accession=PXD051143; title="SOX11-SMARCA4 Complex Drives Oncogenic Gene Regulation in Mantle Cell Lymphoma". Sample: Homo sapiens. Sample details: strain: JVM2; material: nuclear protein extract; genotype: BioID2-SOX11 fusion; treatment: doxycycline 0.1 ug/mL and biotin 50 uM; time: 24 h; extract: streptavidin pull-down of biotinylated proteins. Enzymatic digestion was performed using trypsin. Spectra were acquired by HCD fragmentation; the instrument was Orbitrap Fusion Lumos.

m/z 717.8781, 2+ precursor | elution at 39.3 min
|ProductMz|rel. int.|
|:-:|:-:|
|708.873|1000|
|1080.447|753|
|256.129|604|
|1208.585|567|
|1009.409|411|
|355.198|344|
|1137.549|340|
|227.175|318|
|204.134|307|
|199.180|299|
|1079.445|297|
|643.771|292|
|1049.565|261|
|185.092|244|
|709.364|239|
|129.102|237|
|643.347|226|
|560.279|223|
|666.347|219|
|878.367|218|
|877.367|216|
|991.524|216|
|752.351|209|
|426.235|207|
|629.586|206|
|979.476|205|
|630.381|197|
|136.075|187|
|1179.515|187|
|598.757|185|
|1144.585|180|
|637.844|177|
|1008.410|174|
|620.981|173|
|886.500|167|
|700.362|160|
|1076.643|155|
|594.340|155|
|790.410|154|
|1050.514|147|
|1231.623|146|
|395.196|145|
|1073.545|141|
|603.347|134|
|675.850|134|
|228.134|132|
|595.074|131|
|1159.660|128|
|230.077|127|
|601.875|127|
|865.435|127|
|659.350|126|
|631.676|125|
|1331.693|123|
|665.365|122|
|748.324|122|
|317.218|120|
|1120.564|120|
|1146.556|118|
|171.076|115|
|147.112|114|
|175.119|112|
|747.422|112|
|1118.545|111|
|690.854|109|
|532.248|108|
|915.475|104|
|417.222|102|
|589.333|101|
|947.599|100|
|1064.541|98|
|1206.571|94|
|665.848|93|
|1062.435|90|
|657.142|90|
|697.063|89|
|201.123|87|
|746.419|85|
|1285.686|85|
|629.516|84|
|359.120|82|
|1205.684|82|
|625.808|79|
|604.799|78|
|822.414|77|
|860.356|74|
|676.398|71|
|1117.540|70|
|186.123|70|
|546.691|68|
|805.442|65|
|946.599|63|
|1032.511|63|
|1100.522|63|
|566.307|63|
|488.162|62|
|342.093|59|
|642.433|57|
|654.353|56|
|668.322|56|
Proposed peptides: {"LLASANLEEVTM(+15.99)K": "secure, 99%"}
Modifications: oxidation on M12 | Elemental formula: C61H107N15O22S | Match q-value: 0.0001 | Taxon: Homo sapiens | Stretches of unproven order: E8-V10, T11-M12
Fragment assignments:
* 129.102 = y1-18
* 147.112 = y1
* 199.180 = a2
* 227.175 = b2
* 395.196 = y3
* 604.799 = y11(2+)
* 708.873 = p-18(2+)
* 709.364 = p-17(2+)
* 752.351 = y6
* 865.435 = y7
* 915.475 = y8-64
* 979.476 = y8
* 1032.511 = y9-18
* 1050.514 = y9
* 1073.545 = y10-64
* 1137.549 = y10
* 1144.585 = y11-64
* 1208.585 = y11